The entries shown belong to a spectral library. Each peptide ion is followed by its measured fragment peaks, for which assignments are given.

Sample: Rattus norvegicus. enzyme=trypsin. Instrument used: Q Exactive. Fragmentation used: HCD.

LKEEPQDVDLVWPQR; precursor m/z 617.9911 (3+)
147.113 | 31
159.092 | 34 Imm-W
169.133 | 16
173.128 | 25
175.119 | 27 y1
184.071 | 10
201.123 | 14
215.139 | 15
226.118 | 28
229.093 | 19
242.186 | 13 b2
243.133 | 18
244.093 | 12
244.130 | 13
253.129 | 11
260.197 | 30
261.156 | 25
285.152 | 12
341.146 | 14 int. PQD
371.230 | 21 b3
383.201 | 15 y3-NH3
389.239 | 18
400.229 | 72 y3
407.676 | 26
450.222 | 17
464.219 | 34
498.732 | 17
502.322 | 33
507.735 | 38
520.251 | 11
529.257 | 19
544.739 | 18
554.248 | 13
555.241 | 17 int. PQDVD
576.756 | 28
585.763 | 11
586.311 | 100 y4
587.301 | 70
601.392 | 12
610.307 | 10
652.330 | 22
685.380 | 43 y5
688.423 | 18
700.378 | 33
714.378 | 12
765.409 | 20
770.452 | 22
798.461 | 17 y6
814.353 | 16
819.441 | 11
837.453 | 14
840.407 | 21 b7
847.446 | 23
894.456 | 27
913.483 | 37 y7
927.442 | 10
948.492 | 14
976.489 | 47
1007.535 | 13
1054.493 | 36 b9
1090.528 | 16
1091.531 | 19
1167.595 | 13 b10
1266.668 | 11 b11
Certainty: near certain